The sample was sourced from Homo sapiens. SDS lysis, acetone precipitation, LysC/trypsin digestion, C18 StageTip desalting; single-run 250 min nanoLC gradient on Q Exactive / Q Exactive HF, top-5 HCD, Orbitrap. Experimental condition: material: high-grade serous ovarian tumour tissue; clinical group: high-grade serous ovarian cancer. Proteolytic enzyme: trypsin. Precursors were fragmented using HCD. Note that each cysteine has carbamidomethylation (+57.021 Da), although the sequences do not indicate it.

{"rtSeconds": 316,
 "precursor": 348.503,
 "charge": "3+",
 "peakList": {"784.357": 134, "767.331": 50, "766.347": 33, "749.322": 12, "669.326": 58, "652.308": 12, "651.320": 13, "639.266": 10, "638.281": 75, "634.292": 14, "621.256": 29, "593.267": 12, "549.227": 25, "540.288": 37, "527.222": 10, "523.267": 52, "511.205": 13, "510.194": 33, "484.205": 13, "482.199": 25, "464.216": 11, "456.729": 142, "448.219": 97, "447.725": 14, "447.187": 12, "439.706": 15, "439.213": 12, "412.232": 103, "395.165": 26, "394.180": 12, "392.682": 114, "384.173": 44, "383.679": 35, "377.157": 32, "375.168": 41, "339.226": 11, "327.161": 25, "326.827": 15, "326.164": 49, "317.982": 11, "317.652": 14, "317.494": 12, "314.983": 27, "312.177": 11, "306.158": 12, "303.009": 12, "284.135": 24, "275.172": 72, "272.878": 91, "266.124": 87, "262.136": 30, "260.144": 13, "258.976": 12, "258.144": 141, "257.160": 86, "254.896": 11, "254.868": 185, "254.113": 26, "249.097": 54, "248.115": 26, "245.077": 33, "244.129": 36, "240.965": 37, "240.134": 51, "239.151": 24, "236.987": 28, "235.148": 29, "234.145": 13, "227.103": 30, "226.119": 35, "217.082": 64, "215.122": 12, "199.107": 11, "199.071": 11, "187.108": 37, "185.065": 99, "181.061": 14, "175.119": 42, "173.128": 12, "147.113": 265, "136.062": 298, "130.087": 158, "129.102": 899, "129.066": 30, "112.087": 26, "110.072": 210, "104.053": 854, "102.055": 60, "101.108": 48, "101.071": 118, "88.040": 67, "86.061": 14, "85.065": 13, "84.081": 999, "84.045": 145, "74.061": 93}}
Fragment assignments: y1 +K 147.113 | y1^2+ 74.061 | y2 +Q 275.172 | y3 +H 412.232 | y4 +Q 540.288 | y5 +E 669.326 | y6 +D 784.357 | y6^2+ 392.682 | y7^2+ +K 456.729 | b2 +MK 260.144 | b3 +D 375.168 | y1-18 129.102 | y1-17 130.087 | y2-18 257.160 | y2-17 258.144 | y4-17 523.267 | y4-17^2+ 262.136 | y5-18 651.320 | y5-17 652.308 | y5-18^2+ 326.164 | y6-18 766.347 | y6-17 767.331 | y6-18^2+ 383.679 | y6-17^2+ 384.173 | y7-18^2+ 447.725 | y7-17^2+ 448.219 | internal-EQH-18 377.157 | internal-QHQ 394.180 | internal-EQH 395.165 | internal-DEQH 510.194 | Imm-E-18 84.045 | Imm-K-17 84.081 | Imm-D 88.040 | Imm-Q 101.071 | Imm-K 101.108 | Imm-E 102.055 | Imm-M 104.053 | Imm-H 110.072
Ranked matches:
  MKDEQHQK (prob. 99%)
Formula: C42H70N14O15S
Theoretical neutral mass: 1042.4866 Da
Explained intensity: 73%
Organism: Homo sapiens
Measured neutral mass: 1042.487 Da
Order not shown by the fragments: none